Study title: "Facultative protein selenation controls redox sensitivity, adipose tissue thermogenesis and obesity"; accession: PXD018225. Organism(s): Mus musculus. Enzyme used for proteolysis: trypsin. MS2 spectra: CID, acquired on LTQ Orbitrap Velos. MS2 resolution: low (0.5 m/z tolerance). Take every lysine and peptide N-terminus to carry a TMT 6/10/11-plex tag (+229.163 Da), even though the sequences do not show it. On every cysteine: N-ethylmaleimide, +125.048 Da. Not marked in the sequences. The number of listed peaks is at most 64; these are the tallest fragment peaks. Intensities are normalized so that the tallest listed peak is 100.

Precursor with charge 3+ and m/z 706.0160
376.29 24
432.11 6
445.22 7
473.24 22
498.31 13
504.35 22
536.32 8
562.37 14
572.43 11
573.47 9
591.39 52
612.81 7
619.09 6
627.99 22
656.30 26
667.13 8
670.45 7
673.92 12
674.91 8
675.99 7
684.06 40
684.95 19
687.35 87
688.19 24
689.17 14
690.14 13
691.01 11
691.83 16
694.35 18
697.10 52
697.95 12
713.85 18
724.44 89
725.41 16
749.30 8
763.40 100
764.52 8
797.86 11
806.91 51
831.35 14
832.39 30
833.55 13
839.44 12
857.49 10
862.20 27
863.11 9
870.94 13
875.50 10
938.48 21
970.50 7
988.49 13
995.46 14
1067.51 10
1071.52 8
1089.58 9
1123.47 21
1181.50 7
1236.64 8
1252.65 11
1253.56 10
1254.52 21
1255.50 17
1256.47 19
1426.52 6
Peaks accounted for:
  376.29 y_1
  504.35 y_2
  591.39 y_3
  832.39 b_6
  995.46 b_7
  498.31 b_7 2+
  1123.47 b_8
  562.37 b_8 2+
  1254.52 b_9
  627.99 b_9 2+
  656.30 b_10 2+
  1426.52 b_11
  713.85 b_11 2+
  763.40 b_12 2+
  806.91 b_13 2+
  870.94 b_14 2+
  1236.64 b_9-H2O
  797.86 b_13-H2O 2+
  833.55 b_6 iso1
  1255.50 b_9 iso1
Best hit: S[Formyl]GDSEVYQMGDVSQK (prob. 0.40); or SGDS[Formyl]EVYQMGDVSQK (prob. 0.40)
The site of the modification is ambiguous.